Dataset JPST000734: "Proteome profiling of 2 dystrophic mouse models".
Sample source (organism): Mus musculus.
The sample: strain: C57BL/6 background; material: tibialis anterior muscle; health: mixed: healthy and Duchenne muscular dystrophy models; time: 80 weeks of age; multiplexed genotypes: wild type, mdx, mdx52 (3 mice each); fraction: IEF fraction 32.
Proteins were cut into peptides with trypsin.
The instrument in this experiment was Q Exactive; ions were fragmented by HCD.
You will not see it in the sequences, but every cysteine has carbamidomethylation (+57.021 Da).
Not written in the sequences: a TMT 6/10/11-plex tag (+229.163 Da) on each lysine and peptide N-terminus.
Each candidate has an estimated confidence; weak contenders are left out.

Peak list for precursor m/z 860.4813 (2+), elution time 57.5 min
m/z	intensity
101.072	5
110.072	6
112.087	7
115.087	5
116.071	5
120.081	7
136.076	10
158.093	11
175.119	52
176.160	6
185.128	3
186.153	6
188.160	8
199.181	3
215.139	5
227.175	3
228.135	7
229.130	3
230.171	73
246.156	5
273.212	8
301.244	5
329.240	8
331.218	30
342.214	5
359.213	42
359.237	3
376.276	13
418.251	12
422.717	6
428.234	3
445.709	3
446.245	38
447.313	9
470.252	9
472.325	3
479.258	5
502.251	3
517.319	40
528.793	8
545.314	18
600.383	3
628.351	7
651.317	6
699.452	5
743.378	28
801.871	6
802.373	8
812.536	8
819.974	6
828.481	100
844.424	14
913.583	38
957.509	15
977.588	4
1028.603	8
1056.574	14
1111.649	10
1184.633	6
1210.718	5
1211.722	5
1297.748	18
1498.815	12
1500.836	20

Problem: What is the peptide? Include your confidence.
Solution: ESVM[+15.9949]DTLVQILAR (0.99)

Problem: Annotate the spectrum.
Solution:
101.072,imm Q
112.087,imm R-17
158.093,y1-17
175.119,y1
229.130,y2-17
230.171,intact tag
246.156,y2
331.218,a1
342.214,y3-17
359.213,b1
359.237,y3
418.251,a2
428.234,b2-18
446.245,b2
472.325,y4
517.319,a3
545.314,b3
600.383,y5
628.351,b4-64
699.452,y6
743.378,b5-64
812.536,y7
828.481,precursor-64^2
844.424,b6-64
913.583,y8
957.509,b7-64
1028.603,y9
1056.574,b8-64
1111.649,y10-64
1184.633,b9-64
1210.718,y11-64
1211.722,y11-64 13C
1297.748,y12-64

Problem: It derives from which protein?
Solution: Deoxyribonuclease-1-like 1 (Dnase1l1, Q9D7J6), residues 56 to 68.

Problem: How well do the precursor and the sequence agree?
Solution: The error is +2.4 ppm relative to the theoretical m/z of 860.4793.